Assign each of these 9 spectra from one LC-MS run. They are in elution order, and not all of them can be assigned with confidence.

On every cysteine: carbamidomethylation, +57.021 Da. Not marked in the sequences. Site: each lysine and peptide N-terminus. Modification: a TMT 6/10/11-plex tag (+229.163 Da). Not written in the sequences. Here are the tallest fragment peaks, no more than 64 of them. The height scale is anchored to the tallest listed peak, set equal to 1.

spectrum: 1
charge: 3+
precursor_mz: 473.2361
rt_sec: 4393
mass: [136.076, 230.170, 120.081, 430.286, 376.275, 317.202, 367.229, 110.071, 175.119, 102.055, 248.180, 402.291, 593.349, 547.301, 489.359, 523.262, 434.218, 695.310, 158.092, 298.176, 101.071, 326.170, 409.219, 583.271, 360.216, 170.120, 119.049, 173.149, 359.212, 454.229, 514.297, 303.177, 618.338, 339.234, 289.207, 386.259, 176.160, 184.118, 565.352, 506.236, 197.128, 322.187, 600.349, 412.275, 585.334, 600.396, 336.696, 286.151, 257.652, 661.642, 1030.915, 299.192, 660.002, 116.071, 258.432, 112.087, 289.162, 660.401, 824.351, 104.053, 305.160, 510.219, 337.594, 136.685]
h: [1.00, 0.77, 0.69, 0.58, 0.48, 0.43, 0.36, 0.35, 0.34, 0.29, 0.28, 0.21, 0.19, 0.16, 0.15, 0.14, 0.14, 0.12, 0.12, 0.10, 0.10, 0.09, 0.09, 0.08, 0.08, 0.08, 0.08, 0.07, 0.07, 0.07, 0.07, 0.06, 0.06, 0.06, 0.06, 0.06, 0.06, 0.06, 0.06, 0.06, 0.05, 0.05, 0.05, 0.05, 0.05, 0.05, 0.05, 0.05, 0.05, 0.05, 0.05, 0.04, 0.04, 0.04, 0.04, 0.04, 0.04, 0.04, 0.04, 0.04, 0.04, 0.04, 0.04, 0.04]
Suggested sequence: SIYEGDNSFR at M+1
Posterior probability: 0.99
Bond coverage: 8 of 9
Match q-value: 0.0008
Order not shown by the fragments: G5-D6
Fragment assignments: immonium Y = 136.076 | intact tag = 230.170 | immonium F = 120.081 | b2 = 430.286 | b1 = 317.202 | y1 = 175.119 | immonium E = 102.055 | a2 = 402.291 | b3 = 593.349 | y4 = 523.262 | y6 = 695.310 | y1-NH3 = 158.092 | y3 = 409.219 | a1 = 289.207 | a3 = 565.352 | y4-NH3 = 506.236 | y2 = 322.187 | b2-H2O = 412.275 | immonium R-NH3 = 112.087 | y7 = 824.351 | y2-NH3 = 305.160

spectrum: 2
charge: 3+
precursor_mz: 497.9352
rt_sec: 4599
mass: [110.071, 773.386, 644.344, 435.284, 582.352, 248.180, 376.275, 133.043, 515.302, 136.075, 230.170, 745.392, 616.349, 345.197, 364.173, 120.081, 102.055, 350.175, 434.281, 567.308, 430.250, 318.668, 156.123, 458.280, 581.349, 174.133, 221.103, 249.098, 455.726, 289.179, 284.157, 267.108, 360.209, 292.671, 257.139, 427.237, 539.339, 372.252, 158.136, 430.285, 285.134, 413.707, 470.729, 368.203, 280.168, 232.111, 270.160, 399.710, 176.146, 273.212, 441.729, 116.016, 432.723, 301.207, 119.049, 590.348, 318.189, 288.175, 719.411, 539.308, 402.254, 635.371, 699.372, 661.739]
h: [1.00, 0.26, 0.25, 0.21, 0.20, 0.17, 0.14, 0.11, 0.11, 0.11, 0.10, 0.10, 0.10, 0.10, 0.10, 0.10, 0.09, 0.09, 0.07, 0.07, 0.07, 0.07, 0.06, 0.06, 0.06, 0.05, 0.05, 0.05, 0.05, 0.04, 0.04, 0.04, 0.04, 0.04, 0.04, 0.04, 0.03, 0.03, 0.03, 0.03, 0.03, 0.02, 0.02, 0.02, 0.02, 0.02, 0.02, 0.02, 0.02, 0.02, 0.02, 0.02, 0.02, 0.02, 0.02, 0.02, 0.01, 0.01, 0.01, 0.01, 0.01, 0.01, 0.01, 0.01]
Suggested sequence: unknown

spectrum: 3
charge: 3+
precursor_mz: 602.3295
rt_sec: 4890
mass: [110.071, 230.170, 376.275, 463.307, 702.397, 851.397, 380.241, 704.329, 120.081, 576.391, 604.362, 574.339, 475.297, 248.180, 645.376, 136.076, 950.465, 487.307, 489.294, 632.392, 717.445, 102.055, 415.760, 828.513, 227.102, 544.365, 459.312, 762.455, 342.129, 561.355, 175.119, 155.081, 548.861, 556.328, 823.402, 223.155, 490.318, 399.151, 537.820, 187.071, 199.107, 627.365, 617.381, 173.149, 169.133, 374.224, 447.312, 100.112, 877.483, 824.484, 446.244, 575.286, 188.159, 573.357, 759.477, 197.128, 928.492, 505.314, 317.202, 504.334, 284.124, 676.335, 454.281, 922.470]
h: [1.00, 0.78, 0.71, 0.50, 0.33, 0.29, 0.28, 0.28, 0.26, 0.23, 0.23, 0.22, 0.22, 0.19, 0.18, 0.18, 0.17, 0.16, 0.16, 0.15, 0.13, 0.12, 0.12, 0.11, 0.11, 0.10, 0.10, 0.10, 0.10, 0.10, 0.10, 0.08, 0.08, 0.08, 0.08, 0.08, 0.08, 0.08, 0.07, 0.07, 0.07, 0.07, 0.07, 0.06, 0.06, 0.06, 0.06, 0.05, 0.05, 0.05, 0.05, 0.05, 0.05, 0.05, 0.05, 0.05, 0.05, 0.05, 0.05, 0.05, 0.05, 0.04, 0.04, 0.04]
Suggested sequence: SGLSAGPEN(+0.98)GELSK
Posterior probability: 0.98
Bond coverage: 11 of 13
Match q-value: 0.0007
Order not shown by the fragments: P7-E8, G10-E11
Fragment assignments: intact tag = 230.170 | y1 = 376.275 | y2 = 463.307 | b6 = 702.397 | y3 = 576.391 | b4 = 574.339 | b5 = 645.376 | b3 = 487.307 | immonium E = 102.055 | a3 = 459.312 | y5 = 762.455 | int(PEN(+0.98)) = 342.129 | b4-H2O = 556.328 | y2-H2O^2 = 223.155 | int(GPEN(+0.98)) = 399.151 | b5-H2O = 627.365 | a5 = 617.381 | b2 = 374.224 | y6 = 877.483 | b8 = 928.492 | b1 = 317.202 | int(GPE) = 284.124

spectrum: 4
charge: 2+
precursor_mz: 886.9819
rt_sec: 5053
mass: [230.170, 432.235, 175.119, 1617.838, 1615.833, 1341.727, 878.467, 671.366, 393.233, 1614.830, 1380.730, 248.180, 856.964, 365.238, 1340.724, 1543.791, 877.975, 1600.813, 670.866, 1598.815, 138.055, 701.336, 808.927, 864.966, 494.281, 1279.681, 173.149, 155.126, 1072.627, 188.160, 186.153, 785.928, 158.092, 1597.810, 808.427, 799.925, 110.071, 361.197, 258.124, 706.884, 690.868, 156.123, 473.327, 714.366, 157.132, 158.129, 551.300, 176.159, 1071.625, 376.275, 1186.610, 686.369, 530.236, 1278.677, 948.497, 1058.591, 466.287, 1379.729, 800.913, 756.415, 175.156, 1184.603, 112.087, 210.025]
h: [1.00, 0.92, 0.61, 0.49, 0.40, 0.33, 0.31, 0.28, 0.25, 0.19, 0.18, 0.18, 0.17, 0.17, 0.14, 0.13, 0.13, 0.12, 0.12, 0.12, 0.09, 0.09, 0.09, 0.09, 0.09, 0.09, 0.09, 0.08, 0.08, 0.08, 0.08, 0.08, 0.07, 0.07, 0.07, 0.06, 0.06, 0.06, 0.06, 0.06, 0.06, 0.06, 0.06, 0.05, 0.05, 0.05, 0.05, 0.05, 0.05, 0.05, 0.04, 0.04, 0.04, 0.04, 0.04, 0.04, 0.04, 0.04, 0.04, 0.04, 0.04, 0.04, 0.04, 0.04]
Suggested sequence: YTGYKGPDAWR at M+1
Posterior probability: 0.99
Bond coverage: 8 of 10
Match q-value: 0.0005
Order not shown by the fragments: G6-D8
Fragment assignments: intact tag = 230.170 | y3 = 432.235 | y1 = 175.119 | b8 M+1 = 1341.727 | b8^2 M+1 = 671.366 | b1 = 393.233 | y10 M+1 = 1380.730 | a1 = 365.238 | b8 = 1340.724 | b8^2 = 670.866 | y6 = 701.336 | b2 = 494.281 | y9 M+1 = 1279.681 | b5 M+1 = 1072.627 | y1-NH3 = 158.092 | y2 = 361.197 | b4 = 714.366 | b3 = 551.300 | b5 = 1071.625 | a4 = 686.369 | y4-NH3 = 530.236 | y9 = 1278.677 | y7 = 1058.591 | a2 = 466.287 | y10 = 1379.729 | immonium R-NH3 = 112.087

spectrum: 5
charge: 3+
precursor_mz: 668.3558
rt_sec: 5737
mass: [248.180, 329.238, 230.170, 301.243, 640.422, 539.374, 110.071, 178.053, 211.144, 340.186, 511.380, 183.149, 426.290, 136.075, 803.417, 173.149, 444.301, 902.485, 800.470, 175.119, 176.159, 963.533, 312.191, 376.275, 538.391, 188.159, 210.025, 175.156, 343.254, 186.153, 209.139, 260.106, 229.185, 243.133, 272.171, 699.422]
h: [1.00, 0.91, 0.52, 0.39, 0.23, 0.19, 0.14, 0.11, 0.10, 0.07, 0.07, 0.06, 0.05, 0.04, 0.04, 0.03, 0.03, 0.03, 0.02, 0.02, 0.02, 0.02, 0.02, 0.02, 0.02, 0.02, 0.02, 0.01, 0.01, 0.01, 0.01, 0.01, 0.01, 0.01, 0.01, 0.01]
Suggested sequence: LTPGTTYHVCVLAANR at M+1
Posterior probability: 0.85
Other contenders: something else, 0.15
Bond coverage: 8 of 15
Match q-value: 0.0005
Order not shown by the fragments: P3-T5, C10-N15
Fragment assignments: intact tag = 230.170 | immonium H = 110.071 | b2-H2O = 426.290 | immonium Y = 136.075 | y7 = 803.417 | b2 = 444.301 | y8 = 902.485 | b6 = 800.470 | y1 = 175.119 | b7 = 963.533 | b1 = 343.254 | b5 = 699.422

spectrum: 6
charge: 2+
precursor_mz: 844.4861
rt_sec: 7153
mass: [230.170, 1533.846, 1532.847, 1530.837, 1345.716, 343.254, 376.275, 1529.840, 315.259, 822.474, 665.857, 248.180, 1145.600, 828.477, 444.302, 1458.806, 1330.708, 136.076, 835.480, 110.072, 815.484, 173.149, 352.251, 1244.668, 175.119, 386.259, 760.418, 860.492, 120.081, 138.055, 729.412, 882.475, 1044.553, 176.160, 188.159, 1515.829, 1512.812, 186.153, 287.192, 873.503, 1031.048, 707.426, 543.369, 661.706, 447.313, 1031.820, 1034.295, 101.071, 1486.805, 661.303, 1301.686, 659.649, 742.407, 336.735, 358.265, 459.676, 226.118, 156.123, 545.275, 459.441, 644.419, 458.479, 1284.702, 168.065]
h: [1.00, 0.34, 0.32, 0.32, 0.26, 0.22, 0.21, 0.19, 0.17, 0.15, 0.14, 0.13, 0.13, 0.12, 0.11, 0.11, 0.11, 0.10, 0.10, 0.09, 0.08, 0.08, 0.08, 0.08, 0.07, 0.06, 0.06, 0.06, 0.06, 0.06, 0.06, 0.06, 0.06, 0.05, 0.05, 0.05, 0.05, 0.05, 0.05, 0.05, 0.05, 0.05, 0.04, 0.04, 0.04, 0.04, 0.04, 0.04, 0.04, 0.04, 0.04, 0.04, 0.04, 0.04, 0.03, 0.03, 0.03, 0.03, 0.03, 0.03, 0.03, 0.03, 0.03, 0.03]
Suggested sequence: ITVTSEVPFSK with a sodium ion in place of a proton (+21.982 Da) (unlocalised)
Posterior probability: 0.90
Fragment assignments: intact tag = 230.170 | y10 = 1345.716 | b1 = 343.254 | y1 = 376.275 | a1 = 315.259 | y8 = 1145.600 | b2 = 444.302 | parent-H2O^2 = 835.480 | y9 = 1244.668 | immonium F = 120.081 | b6 = 882.475 | y7 = 1044.553 | y4 = 707.426 | b3 = 543.369 | y1-H2O = 358.265 | b4 = 644.419

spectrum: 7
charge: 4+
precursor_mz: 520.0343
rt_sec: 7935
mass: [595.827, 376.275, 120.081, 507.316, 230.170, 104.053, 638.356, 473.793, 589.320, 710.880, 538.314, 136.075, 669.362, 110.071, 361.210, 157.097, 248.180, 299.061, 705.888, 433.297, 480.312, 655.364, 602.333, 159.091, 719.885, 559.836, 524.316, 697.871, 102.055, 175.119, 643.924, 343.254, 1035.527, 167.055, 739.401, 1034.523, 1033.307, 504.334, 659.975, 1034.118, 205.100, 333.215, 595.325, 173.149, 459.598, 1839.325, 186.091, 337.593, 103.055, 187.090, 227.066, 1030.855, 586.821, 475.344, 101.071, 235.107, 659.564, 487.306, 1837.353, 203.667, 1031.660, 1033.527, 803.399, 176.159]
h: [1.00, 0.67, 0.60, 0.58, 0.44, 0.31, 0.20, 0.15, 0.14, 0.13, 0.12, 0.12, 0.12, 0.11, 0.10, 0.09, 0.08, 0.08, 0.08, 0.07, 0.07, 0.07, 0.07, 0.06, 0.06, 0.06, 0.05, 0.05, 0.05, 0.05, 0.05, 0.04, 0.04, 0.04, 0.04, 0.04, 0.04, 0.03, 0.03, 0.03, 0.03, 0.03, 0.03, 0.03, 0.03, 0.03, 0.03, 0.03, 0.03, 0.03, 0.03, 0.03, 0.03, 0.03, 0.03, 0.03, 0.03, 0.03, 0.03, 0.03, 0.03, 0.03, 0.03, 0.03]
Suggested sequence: MLDKEDFTMMK at M+1
Posterior probability: 0.99
Bond coverage: 9 of 10
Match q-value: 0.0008
Order not shown by the fragments: L2-D3
Fragment assignments: b6^2 = 595.827 | y1 = 376.275 | immonium F = 120.081 | y2 = 507.316 | intact tag = 230.170 | immonium M = 104.053 | y3 = 638.356 | b4^2 = 473.793 | b3 = 589.320 | b8-H2O^2 = 710.880 | b5^2 = 538.314 | b7^2 = 669.362 | b1 = 361.210 | int(DKE) = 602.333 | b8^2 = 719.885 | immonium E = 102.055 | y4 = 739.401 | a1 = 333.215 | b6-H2O^2 = 586.821 | int(KE) = 487.306

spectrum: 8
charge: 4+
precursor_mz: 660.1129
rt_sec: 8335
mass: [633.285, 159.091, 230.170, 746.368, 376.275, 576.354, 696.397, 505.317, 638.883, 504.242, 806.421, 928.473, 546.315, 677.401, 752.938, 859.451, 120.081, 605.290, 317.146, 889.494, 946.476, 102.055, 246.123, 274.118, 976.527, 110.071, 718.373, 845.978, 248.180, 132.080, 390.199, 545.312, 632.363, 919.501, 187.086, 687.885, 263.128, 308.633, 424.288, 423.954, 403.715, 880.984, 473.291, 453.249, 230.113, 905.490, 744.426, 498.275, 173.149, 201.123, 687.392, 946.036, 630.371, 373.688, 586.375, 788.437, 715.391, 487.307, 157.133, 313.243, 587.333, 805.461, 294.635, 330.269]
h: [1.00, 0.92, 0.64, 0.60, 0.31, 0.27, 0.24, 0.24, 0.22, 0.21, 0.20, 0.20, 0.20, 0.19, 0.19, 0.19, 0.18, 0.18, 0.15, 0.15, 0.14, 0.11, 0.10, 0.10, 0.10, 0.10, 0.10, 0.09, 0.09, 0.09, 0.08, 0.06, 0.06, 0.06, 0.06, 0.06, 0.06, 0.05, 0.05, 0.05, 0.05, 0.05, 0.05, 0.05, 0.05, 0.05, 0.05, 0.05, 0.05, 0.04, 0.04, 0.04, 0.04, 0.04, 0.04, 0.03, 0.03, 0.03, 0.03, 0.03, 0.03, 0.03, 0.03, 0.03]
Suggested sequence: CNEIISWLDKNQTAEK at M+1
Posterior probability: 0.99
Bond coverage: 15 of 15
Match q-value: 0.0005
Order not shown by the fragments: none
Fragment assignments: b3 = 633.285 | immonium W = 159.091 | intact tag = 230.170 | b4 = 746.368 | y1 = 376.275 | y3 = 576.354 | y8^2 = 696.397 | y2 = 505.317 | y7^2 = 638.883 | b2 = 504.242 | b6-H2O = 928.473 | y4 = 677.401 | y9^2 = 752.938 | b5 = 859.451 | a3 = 605.290 | y11^2 = 889.494 | b6 = 946.476 | immonium E = 102.055 | int(SW-CO) = 246.123 | int(SW) = 274.118 | a4 = 718.373 | y10^2 = 845.978 | b1 = 390.199 | y6 = 919.501 | y8-NH3^2 = 687.885 | y11-NH3^2 = 880.984 | int(DK) = 473.291 | int(QT) = 230.113 | y9-NH3^2 = 744.426 | int(IS) = 201.123 | y8-H2O^2 = 687.392 | y12^2 = 946.036 | y7-NH3^2 = 630.371 | int(LDK) = 586.375 | y5-NH3 = 788.437 | int(DKNQ) = 715.391 | y2-H2O = 487.307 | int(DKN) = 587.333 | y5 = 805.461

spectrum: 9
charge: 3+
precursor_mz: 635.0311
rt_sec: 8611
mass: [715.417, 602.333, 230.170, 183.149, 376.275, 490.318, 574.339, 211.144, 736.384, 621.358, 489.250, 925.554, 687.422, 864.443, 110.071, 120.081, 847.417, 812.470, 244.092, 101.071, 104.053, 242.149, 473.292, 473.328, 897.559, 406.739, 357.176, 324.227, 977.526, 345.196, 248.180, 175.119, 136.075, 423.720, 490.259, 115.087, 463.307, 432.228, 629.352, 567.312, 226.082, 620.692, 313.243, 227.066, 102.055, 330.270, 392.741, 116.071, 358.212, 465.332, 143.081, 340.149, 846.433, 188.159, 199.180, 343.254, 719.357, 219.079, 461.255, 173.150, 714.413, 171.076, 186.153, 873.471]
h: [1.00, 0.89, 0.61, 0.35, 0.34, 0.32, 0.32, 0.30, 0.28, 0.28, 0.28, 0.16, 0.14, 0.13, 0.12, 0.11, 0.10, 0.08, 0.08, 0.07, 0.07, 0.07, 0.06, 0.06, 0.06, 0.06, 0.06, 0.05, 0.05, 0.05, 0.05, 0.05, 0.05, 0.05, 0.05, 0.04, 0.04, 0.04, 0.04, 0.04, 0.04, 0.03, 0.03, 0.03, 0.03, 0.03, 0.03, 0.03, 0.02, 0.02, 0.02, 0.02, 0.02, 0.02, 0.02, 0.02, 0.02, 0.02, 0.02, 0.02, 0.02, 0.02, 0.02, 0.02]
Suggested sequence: DSGLLPLLQDMNK at M+1
Posterior probability: 0.99
Bond coverage: 12 of 12
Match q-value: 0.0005
Order not shown by the fragments: none
Fragment assignments: b5 = 715.417 | b4 = 602.333 | intact tag = 230.170 | int(LP-CO) = 183.149 | y1 = 376.275 | y2 = 490.318 | a4 = 574.339 | int(LP) = 211.144 | y4 = 736.384 | y3 = 621.358 | b3 = 489.250 | b7 = 925.554 | a5 = 687.422 | y5 = 864.443 | y5-NH3 = 847.417 | b6 = 812.470 | int(QD) = 244.092 | immonium Q = 101.071 | immonium M = 104.053 | int(LQ) = 242.149 | y2-NH3 = 473.292 | a7 = 897.559 | int(LQD) = 357.176 | int(LLP) = 324.227 | y6 = 977.526 | b1 = 345.196 | y5-H2O^2 = 423.720 | b2 = 432.228 | int(PLLQD) = 567.312 | y5-H2O = 846.433 | y4-NH3 = 719.357 | a3 = 461.255

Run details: Derived from Mus musculus. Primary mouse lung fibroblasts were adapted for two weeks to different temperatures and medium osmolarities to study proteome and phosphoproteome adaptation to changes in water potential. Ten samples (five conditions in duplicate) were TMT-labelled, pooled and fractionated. Sample conditions: material: primary lung fibroblasts; tmt channels: control, hypoosmotic, hyperosmotic, low temperature, high temperature (duplicates) mixed in one run. Digestion: trypsin. Mass spectrometer: Q Exactive. Fragmentation method: HCD.